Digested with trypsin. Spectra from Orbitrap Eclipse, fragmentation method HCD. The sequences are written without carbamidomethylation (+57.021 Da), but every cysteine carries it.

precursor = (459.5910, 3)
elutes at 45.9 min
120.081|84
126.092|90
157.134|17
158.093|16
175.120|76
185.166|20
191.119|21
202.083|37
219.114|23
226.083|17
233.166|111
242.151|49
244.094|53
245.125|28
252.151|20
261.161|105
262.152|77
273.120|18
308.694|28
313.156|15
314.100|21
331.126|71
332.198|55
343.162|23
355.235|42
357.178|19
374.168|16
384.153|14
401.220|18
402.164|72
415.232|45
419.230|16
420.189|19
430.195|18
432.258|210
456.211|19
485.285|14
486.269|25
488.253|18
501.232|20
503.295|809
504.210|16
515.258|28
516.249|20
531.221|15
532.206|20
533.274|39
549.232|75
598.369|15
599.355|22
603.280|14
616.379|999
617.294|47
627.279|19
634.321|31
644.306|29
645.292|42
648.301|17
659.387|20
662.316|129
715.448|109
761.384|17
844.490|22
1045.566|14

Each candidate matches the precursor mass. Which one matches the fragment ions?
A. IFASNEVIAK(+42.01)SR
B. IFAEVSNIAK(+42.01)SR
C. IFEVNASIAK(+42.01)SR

Answer: A
Counting the matched b and y ions gives 16 for A, 11 for B and 9 for C.

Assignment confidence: secure
Fragment annotation: 616.379 [y5+] | 503.295 [y4+] | 432.258 [y3+] | 662.316 [b6+] | 233.166 [a2+] | 715.448 [y6+] | 261.161 [b2+] | 126.092 [K(ac)-NH3 immonium] | 120.081 [F immonium] | 262.152 [y2+] | 175.120 [y1+] | 402.164 [int. ASNE] | 331.126 [int. SNE] | 332.198 [b3+] | 244.094 [int. NE] | 242.151 [int. AK(+42.01)] | 415.232 [y3-NH3+] | 355.235 [int. IAK(+42.01)] | 645.292 [b6-NH3+] | 533.274 [b5+] | 202.083 [int. SN] | 634.321 [a6+] | 644.306 [b6-H2O+] | 245.125 [y2-NH3+] | 515.258 [b5-H2O+] | 308.694 [y5++] | 486.269 [y4-NH3+] | 219.114 [int. FA] | 343.162 [int. NEV] | 844.490 [y7+] | 599.355 [y5-NH3+] | 191.119 [int. FA-CO] | 516.249 [b5-NH3+] | 252.151 [y4++] | 420.189 [int. FASN] | 273.120 [int. ASN] | 430.195 [int. SNEV] | 401.220 [b4-H2O+] | 226.083 [int. NE-H2O] | 761.384 [b7+] | 158.093 [y1-NH3+] | 419.230 [b4+] | 598.369 [y5-H2O+] | 485.285 [y4-H2O+] | 1045.566 [y9+]